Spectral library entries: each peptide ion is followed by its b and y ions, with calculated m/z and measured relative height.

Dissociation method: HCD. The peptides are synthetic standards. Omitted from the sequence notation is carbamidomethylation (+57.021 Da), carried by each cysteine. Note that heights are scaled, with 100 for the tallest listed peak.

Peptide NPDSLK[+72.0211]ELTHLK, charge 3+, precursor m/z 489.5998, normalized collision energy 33
147.113 (84) (y1)
212.103 (22) (b2)
249.655 (8) (y4++)
260.197 (48) (y2)
306.197 (12) (y5++)
327.130 (6) (b3)
370.719 (8) (y6++)
397.256 (49) (y3)
414.162 (19) (b4)
470.777 (79) (y7++)
498.303 (95) (y4)
527.246 (10) (b5)
527.319 (18) (y8++)
570.835 (12) (y9++)
611.388 (89) (y5)
628.348 (7) (y10++)
676.875 (12) (y11++)
727.362 (5) (b6)
740.430 (100) (y6)
940.546 (41) (y7)
1053.630 (11) (y8)
1140.662 (8) (y9)
1255.689 (5) (y10)

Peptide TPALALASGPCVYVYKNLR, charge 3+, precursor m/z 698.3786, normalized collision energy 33
175.119 (100) (y1)
199.108 (28) (b2)
270.145 (36) (b3)
288.203 (70) (y2)
383.229 (41) (b4)
454.266 (17) (b5)
638.387 (35) (b7)
1054.604 (67) (y8)

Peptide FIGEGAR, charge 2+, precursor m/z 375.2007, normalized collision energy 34
175.119 (100) (y1)
245.124 (1) (y5++)
246.156 (2) (y2)
261.160 (2) (b2)
303.178 (15) (y3)
318.181 (1) (b3)
432.220 (3) (y4)
489.242 (75) (y5)
602.326 (12) (y6)

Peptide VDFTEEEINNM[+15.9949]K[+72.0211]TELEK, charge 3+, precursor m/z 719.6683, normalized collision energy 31
147.113 (87) (y1)
215.103 (100) (b2)
276.155 (43) (y2)
362.171 (32) (b3)
389.239 (55) (y3)
463.219 (10) (b4)
483.744 (3) (y7++)
518.282 (70) (y4)
540.766 (16) (y8++)
592.261 (14) (b5)
597.787 (4) (y9++)
619.330 (61) (y5)
654.329 (63) (y10++)
819.446 (39) (y6)
898.417 (19) (y14++)
963.431 (2) (b8)
966.481 (29) (y7)
971.951 (6) (y15++)
1080.524 (35) (y8)
1191.516 (3) (b10)
1194.567 (22) (y9)
1307.651 (42) (y10)
1338.552 (2) (b11)
1436.694 (4) (y11)